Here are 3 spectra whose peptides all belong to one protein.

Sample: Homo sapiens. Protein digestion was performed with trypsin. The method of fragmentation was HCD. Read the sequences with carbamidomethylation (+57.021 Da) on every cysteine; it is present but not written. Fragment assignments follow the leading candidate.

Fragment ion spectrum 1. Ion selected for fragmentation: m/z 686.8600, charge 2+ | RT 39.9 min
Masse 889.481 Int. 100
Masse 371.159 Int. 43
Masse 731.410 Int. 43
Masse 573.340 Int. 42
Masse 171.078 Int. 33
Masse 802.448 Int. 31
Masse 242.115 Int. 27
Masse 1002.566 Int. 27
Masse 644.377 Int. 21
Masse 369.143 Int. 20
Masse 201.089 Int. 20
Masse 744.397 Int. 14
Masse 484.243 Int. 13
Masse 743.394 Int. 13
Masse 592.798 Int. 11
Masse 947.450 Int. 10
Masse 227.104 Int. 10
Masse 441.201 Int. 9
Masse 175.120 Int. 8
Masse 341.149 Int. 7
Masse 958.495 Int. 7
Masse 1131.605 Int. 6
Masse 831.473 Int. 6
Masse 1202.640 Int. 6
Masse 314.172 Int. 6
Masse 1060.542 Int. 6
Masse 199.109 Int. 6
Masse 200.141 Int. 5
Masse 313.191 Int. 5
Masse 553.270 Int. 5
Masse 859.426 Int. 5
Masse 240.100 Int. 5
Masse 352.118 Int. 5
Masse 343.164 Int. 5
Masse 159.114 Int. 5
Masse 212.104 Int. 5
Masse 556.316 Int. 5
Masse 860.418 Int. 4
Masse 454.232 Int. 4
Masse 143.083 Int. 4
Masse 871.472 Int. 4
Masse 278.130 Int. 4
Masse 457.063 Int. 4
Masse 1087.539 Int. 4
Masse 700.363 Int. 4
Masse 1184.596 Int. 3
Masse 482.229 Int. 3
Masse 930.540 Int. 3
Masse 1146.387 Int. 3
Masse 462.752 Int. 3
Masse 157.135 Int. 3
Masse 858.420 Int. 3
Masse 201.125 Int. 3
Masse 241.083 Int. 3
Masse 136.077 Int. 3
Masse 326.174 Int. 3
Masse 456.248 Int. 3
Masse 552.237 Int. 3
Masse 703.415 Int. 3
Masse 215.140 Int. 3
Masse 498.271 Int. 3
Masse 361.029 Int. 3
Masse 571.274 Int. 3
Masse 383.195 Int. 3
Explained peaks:
  143.08 a1
  171.08 b1
  175.12 y1
  199.11 int PT
  201.09 int AE
  201.13 int IS
  242.12 b2
  314.17 int AEI
  343.16 a3
  371.16 b3
  456.25 a4
  484.24 b4
  553.27 b5-H2O
  556.32 y5-NH3
  571.27 b5
  573.34 y5
  644.38 y6
  731.41 y7
  802.45 y8
  871.47 y9-H2O
  889.48 y9
  1002.57 y10
  1131.61 y11
  1202.64 y12
Rank 1: [Acetyl]-QAEISASAPTSLR - almost certain

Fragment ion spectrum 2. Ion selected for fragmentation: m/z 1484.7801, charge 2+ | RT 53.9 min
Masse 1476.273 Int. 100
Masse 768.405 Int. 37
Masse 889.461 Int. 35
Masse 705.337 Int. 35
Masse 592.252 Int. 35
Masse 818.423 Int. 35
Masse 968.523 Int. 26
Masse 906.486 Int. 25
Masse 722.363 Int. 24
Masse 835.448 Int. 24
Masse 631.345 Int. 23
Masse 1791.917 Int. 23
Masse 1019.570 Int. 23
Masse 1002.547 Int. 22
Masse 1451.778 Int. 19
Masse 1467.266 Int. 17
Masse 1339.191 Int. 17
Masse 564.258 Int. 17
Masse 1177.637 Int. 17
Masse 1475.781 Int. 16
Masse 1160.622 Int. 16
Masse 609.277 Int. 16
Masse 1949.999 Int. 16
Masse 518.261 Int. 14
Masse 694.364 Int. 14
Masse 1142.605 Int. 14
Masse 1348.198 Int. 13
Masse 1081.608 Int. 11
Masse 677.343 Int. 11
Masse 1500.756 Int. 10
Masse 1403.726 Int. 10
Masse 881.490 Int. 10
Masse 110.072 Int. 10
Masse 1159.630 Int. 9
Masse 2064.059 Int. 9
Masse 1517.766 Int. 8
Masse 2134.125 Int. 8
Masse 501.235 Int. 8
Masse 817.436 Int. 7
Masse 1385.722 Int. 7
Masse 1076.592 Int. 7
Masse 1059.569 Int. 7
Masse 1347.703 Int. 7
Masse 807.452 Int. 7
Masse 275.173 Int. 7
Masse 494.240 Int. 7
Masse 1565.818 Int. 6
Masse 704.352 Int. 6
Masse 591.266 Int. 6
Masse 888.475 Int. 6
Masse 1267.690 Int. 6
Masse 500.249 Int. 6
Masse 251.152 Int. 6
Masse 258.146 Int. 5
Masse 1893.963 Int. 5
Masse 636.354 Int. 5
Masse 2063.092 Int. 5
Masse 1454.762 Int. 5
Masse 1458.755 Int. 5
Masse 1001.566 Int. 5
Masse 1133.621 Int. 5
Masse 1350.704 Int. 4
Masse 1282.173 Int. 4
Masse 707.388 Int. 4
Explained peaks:
  110.07 immonium H
  251.15 int HL
  258.15 y2-NH3
  275.17 y2
  494.24 int HLQD
  500.25 y4-H2O
  501.24 y4-NH3
  518.26 y4
  591.27 b7-H2O
  592.25 b7-NH3
  609.28 b7
  631.35 y5
  694.36 a8
  704.35 b8-H2O
  705.34 b8-NH3
  722.36 b8
  768.41 y6
  807.45 a9
  817.44 b9-H2O
  818.42 b9-NH3
  835.45 b9
  881.49 y7
  888.48 b10-H2O
  889.46 b10-NH3
  906.49 b10
  968.52 y8
  1001.57 b11-H2O
  1002.55 b11-NH3
  1019.57 b11
  1059.57 b12-NH3
  1076.59 b12
  1081.61 y9
  1159.63 b13-H2O
  1160.62 b13-NH3
  1177.64 b13
  1267.69 y10
  1339.19 b26-NH3++
  1347.70 b26++
  1348.20 b26++ 13C
  1385.72 b15-H2O
  1403.73 b15
  1451.78 y12
  1475.78 p-H2O++
  1476.27 p-NH3++
  1500.76 b16-NH3
  1565.82 y13
  1791.92 y15
  1950.00 y17
  2134.13 y19
Rank 1: QAAGSGHLLALGTPENPSWLSLHLQDQK - almost certain

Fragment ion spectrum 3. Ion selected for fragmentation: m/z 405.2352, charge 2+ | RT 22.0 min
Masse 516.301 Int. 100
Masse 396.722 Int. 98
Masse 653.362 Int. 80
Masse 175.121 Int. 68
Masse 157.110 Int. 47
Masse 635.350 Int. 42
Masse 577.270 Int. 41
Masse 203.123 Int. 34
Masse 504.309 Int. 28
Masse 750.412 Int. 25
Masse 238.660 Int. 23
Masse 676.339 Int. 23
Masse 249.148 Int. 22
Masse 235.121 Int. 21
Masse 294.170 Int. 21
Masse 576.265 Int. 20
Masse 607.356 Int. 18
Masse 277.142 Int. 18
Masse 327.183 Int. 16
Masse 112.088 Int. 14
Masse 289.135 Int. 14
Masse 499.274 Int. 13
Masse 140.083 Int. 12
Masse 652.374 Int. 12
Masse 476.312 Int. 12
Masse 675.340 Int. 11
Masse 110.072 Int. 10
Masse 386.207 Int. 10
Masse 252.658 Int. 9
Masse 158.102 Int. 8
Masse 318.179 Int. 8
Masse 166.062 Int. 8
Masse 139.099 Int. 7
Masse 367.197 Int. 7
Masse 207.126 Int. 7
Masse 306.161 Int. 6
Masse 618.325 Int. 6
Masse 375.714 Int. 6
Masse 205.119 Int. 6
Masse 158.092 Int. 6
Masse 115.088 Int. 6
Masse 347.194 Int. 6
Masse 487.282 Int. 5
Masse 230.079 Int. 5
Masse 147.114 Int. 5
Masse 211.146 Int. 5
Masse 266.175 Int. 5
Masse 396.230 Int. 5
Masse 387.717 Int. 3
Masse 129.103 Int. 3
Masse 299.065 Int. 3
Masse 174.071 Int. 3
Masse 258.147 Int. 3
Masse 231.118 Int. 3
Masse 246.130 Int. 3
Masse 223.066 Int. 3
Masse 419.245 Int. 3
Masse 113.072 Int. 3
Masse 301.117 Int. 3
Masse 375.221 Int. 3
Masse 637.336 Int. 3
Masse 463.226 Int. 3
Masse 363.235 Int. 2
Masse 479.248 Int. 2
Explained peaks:
  110.07 immonium H
  112.09 immonium R-NH3
  157.11 y1-H2O
  158.09 y1-NH3
  175.12 y1
  207.13 int HP-CO
  211.15 int PI
  235.12 int HP
  252.66 b4++
  266.18 a2
  277.14 b2-NH3
  289.14 y2-NH3
  294.17 b2
  306.16 y2
  318.18 b5++
  327.18 y5++
  396.23 p-H2O++
  396.72 p-NH3++
  419.25 y3
  476.31 a4
  479.25 int HPIM
  487.28 b4-NH3
  499.27 y4-NH3
  504.31 b4
  516.30 y4
  607.36 a5
  618.33 b5-NH3
  635.35 b5
  653.36 y5
Rank 1: RHPIMR - almost certain

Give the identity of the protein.
Sex hormone-binding globulin (SHBG, P04278).

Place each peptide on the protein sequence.
RHPIMR (164-169), QAEISASAPTSLR (203-215), QAAGSGHLLALGTPENPSWLSLHLQDQK (258-285).

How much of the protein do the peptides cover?
That is 47 of 402 residues, so 12%.